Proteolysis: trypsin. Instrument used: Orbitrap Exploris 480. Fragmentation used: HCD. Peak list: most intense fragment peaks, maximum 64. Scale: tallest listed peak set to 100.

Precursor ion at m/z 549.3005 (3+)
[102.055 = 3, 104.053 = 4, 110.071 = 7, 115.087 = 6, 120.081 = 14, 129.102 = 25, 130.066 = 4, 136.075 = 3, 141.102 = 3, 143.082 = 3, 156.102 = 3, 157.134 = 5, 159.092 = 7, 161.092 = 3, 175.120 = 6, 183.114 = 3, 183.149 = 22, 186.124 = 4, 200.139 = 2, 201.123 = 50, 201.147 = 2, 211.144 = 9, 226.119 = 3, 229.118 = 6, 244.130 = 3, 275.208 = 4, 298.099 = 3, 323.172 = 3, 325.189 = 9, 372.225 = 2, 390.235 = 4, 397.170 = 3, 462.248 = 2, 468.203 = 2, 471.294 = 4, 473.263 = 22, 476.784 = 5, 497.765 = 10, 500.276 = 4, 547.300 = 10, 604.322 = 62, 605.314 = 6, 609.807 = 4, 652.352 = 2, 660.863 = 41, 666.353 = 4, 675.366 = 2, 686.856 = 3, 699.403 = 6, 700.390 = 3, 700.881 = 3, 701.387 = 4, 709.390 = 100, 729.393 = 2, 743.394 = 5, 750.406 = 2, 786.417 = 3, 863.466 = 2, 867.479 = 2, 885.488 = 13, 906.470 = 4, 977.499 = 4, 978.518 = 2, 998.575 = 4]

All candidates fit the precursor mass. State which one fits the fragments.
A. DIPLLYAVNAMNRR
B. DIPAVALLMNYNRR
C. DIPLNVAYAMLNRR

C, i.e. DIPLNVAYAMLNRR. b and y ions matched to peaks: 5 for A, 4 for B and 8 for C.

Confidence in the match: confident, 99%
Fragment annotation: imm. M 104.053 | imm. Y 136.075 | y1 175.120 | internal IP-CO 183.149 | a2 201.123 | internal IP 211.144 | b2 229.118 | internal PLN 325.189 | y7²⁺ 462.248 | y12³⁺ 473.263 | y8²⁺ 497.765 | y9²⁺ 547.300 | y10²⁺ 604.322 | y11-NH3²⁺ 652.352 | y11²⁺ 660.863 | y12-NH3²⁺ 700.881 | y12-NH3²⁺+i 701.387 | y12²⁺ 709.390 | y6-NH3 743.394 | y7-NH3 906.470 | y8-NH3 977.499